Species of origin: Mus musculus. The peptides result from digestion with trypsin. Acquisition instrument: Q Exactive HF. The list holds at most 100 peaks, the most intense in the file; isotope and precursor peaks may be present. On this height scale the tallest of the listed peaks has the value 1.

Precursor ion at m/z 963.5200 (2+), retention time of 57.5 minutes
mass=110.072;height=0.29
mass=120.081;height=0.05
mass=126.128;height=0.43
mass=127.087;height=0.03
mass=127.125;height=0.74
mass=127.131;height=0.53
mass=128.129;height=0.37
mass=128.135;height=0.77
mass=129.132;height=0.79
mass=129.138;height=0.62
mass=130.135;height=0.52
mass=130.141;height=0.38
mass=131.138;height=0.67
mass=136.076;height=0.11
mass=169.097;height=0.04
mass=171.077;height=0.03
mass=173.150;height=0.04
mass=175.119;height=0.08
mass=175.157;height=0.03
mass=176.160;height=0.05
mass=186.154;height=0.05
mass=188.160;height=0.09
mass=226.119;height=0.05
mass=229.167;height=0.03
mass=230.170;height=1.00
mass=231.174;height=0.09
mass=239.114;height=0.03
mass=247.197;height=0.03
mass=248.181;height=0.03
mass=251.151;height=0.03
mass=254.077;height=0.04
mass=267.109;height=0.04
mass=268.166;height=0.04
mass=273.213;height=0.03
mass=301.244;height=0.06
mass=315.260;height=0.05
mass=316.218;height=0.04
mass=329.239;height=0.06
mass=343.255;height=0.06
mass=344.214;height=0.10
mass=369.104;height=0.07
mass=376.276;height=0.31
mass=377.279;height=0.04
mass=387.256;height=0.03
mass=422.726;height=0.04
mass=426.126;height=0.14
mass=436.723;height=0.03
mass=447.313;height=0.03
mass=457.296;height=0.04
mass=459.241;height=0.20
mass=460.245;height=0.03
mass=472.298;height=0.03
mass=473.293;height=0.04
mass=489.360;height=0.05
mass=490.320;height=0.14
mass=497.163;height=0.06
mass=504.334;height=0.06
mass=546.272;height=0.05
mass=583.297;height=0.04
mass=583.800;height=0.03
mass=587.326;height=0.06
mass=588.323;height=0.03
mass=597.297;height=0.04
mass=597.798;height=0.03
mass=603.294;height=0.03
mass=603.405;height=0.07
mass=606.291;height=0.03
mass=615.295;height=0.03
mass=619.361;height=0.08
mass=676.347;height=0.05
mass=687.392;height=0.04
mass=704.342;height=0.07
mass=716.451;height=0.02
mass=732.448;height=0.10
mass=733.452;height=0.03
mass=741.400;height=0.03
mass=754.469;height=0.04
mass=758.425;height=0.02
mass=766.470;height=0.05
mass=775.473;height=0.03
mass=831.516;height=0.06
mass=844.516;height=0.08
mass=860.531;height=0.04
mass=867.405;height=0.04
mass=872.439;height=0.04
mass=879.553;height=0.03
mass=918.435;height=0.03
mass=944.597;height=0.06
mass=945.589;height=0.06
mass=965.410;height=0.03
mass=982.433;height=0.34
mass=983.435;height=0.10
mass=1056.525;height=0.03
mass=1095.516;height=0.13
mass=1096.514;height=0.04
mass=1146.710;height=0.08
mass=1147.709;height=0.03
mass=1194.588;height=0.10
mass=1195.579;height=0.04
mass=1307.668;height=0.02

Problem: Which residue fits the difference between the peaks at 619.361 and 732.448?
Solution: Measured gap 113.087 versus residue mass 113.084: a match to leucine or isoleucine (L/I).

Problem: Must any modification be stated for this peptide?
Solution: Yes, the peptide bears a TMT 6/10/11-plex tag on the N-terminus and a TMT 6/10/11-plex tag on K13.

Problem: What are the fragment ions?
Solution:
mz,ion
376.276,y1
490.320,y2
619.361,y3
732.448,y4
831.516,y5
944.597,y6
344.214,b1
459.241,b2
546.272,b3
603.294,b4
704.342,b5
867.405,b6
982.433,b7
1095.516,b8
1194.588,b9
1307.668,b10
473.293,y2-NH3
965.410,b7-NH3
316.218,a1
676.347,a5
136.076,imm. Y
230.170,tag ion
126.128,reporter ion
127.125,reporter ion
127.131,reporter ion
128.129,reporter ion
128.135,reporter ion
129.132,reporter ion
129.138,reporter ion
130.135,reporter ion
130.141,reporter ion
131.138,reporter ion
231.174,tag ion+i
377.279,y1+i
460.245,b2+i
733.452,y4+i
983.435,b7+i
1096.514,b8+i

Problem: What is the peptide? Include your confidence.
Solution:
- (+229.16)-NDSGTYDLVLENK(+229.16): 0.99

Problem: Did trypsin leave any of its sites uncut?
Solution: No site was missed.

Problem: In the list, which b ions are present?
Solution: b1, b2, b3, b4, b5, b6, b7, b8, b9 and b10.